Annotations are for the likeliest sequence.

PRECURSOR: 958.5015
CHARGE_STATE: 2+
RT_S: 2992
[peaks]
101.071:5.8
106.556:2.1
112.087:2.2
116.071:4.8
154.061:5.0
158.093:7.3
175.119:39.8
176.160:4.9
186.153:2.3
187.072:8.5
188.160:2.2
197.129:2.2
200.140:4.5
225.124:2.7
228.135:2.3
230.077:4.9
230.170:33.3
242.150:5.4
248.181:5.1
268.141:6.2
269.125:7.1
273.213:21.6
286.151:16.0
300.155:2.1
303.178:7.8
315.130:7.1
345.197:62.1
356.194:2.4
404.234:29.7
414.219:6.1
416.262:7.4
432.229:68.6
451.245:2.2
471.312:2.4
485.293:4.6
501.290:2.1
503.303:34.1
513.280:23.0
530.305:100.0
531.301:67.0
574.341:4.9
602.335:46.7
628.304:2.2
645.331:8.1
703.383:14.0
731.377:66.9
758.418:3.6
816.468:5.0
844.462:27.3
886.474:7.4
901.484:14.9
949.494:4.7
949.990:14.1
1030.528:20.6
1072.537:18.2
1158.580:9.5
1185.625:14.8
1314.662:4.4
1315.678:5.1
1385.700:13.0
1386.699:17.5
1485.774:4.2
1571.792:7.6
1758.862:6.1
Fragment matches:
101.071: imm(Q)
112.087: imm(R-NH3)
158.093: y1-NH3
175.119: y1
187.072: int. GE
200.140: int. NL-CO
228.135: int. NL
230.077: int. DN
230.170: cleaved tag
242.150: int. QI
286.151: y2-NH3
300.155: int. VAE
303.178: y2
315.130: int. GEQ
345.197: b1
356.194: int. NLQ
404.234: a2
414.219: b2-H2O
416.262: y3
432.229: b2
503.303: a3
530.305: y4
531.301: b3
574.341: a4
602.335: b4
628.304: y5-NH3
645.331: y5
703.383: a5
731.377: b5
758.418: y6
816.468: a6
844.462: b6
886.474: y7
901.484: b7
949.494: precursor-H2O++
949.990: precursor-NH3++
1030.528: b8
1072.537: y9
1158.580: b9
1185.625: y10
1314.662: y11
1385.700: y12
1386.699: b11
1571.792: y14
Best hit: (+229.16)-DSVAELGEQIDNLQR (0.99)
Chemical formula: C77[13C]4H135N22[15N]O30 | Matched intensity: 88% | Observed mass: 1914.988 Da | Order taken from the database: none

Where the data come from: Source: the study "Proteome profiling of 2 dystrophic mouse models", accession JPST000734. Origin (species): Mus musculus. Sample details: strain: C57BL/6 background; material: tibialis anterior muscle; health: mixed: healthy and Duchenne muscular dystrophy models; time: 80 weeks of age; multiplexed genotypes: wild type, mdx, mdx52 (3 mice each); fraction: IEF fraction 07. The peptides come from proteins digested with trypsin. The instrument in this experiment was Q Exactive; ions were fragmented by HCD.